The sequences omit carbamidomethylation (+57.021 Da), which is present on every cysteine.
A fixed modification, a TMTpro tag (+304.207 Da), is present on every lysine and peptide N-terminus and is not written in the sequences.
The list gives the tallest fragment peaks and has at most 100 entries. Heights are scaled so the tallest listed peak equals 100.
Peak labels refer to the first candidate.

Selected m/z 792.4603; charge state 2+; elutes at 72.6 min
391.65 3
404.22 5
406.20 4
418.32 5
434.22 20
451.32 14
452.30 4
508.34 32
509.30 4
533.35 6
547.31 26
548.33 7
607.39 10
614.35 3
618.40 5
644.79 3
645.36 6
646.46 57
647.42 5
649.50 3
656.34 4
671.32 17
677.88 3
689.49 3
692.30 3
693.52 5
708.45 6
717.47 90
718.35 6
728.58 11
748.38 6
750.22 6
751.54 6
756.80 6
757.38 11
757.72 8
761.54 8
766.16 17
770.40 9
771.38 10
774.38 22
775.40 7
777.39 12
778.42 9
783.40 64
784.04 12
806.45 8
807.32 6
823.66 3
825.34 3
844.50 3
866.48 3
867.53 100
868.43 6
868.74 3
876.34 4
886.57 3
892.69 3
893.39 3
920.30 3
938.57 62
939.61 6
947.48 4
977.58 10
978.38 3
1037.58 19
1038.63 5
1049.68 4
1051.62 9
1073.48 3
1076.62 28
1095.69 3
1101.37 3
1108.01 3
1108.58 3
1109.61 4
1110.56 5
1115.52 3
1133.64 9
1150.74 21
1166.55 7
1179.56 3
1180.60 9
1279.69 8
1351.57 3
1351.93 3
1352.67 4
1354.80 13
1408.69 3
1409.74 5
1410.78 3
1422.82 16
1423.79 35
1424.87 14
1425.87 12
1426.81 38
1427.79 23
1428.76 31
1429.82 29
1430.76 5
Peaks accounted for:
mz,ion
451.32,y1
508.34,y2
607.39,y3
708.45,y4
938.57,y6
1051.62,y7
418.32,b1
533.35,b2
646.46,b3
761.54,b4
977.58,b6
1076.62,b7
1133.64,b8
806.45,y5-NH3
618.40,a3
783.40,parent-H2O^2+
452.30,y1 M+1
509.30,y2 M+1
647.42,b3 M+1
939.61,y6 M+1
Putative peptide: IDLDDTVGK
P(correct): 0.99
PTMs: only the fixed ones | Chemical formula: C57[13C]14H120N12[15N]4O23 | Calculated monoisotopic mass: 1582.9063 Da | Precursor error: -0.2 ppm | Share of listed intensity explained: 29% | Bonds covered: 8 of 8 | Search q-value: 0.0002 | Measured neutral mass: 1582.906 Da | Residues whose order the peaks leave open: none

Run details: Sampled organism(s): Streptomyces formicae. Sample conditions: material: whole-cell biomass; medium: SFM agar; time: 5 days growth. Enzyme: trypsin. Acquired on Orbitrap Eclipse with CID. Fragments were measured at unit resolution, so match them within 0.5 m/z.